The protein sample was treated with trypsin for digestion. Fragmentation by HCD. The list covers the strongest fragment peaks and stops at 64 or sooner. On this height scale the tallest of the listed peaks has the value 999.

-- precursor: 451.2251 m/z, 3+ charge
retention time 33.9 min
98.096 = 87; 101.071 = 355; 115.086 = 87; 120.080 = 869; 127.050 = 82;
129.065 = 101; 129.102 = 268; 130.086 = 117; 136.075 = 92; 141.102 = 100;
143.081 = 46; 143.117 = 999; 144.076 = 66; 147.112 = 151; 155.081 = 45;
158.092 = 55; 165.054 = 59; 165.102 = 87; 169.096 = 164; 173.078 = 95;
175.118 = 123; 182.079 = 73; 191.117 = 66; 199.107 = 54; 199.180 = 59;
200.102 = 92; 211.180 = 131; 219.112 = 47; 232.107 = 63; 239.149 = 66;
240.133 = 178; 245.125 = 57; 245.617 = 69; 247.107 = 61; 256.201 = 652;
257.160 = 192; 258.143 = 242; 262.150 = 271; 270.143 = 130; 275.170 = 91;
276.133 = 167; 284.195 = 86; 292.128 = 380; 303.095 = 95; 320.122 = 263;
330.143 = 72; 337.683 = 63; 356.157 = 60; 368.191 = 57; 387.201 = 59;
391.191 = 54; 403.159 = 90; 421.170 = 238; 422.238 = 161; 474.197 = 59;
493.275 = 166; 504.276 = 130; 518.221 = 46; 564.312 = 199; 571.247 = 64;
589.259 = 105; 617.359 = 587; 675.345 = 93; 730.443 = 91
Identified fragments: 147.112: y1 +K, 275.170: y2 +Q, 422.238: y3 +F, 493.275: y4 +A, 564.312: y5 +A, 320.122: b2 +[Carbamidomethyl]-DF, 421.170: b3 +T, 518.221: b4 +P, 589.259: b5 +A, 129.102: y1-H2O, 130.086: y1-NH3, 257.160: y2-H2O, 258.143: y2-NH3, 675.345: y6-NH3, 403.159: b3-H2O, 571.247: b5-H2O, 292.128: a2, 240.133: internal-PAA, 270.143: internal-TPA, 368.191: internal-PAAQ, 101.071: Imm-Q, 120.080: Imm-F
Possible identities: {"[Carbamidomethyl]-DFTPAAQAAFQK": "likely"}